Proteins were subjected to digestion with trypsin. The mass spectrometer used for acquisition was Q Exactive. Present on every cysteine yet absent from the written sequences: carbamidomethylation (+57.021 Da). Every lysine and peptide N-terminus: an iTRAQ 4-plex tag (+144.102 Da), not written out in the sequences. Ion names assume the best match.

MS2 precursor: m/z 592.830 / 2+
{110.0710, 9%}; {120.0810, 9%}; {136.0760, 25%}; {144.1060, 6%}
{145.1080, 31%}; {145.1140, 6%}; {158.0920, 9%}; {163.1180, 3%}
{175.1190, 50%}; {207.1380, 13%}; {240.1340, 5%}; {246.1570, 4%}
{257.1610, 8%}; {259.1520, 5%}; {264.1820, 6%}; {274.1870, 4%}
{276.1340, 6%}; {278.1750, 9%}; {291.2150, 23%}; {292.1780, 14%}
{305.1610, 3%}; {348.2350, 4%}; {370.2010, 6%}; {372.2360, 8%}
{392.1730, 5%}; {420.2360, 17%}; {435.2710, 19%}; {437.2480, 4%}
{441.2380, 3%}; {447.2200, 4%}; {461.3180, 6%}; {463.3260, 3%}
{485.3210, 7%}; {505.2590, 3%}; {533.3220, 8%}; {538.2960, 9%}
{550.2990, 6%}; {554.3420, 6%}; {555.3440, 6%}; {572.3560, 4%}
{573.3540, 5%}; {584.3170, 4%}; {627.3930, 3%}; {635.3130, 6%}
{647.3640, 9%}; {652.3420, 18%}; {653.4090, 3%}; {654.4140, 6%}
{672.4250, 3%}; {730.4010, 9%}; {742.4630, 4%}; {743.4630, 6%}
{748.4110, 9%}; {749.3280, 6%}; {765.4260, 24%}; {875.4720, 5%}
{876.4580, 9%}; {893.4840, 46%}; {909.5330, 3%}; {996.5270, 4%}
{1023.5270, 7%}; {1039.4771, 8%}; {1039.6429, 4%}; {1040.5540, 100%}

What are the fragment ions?
175.1190,y1
893.4840,y7
145.1080,tag ion
136.0760,Imm-Y
765.4260,y6
652.3420,y5
420.2360,b2
292.1780,b1
158.0920,y1-NH3
748.4110,b5
538.2960,y4
730.4010,b5-H2O
876.4580,y7-NH3
120.0810,Imm-F
647.3640,b4
533.3220,b3
257.1610,y2-NH3
264.1820,a1
635.3130,y5-NH3
875.4720,y7-H2O
584.3170,parent-NH3²⁺
274.1870,y2
437.2480,y3

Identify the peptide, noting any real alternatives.
FQINTYVR (0.99)

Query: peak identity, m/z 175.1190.
It is y1 at m/z 175.1190: the last residue (R), charge 1+.

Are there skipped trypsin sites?
Count: 0.

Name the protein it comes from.
Lysosome membrane protein 2 (Scarb2, O35114), residues 383 to 390.

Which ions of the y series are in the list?
y1, y2, y3, y4, y5, y6 and y7.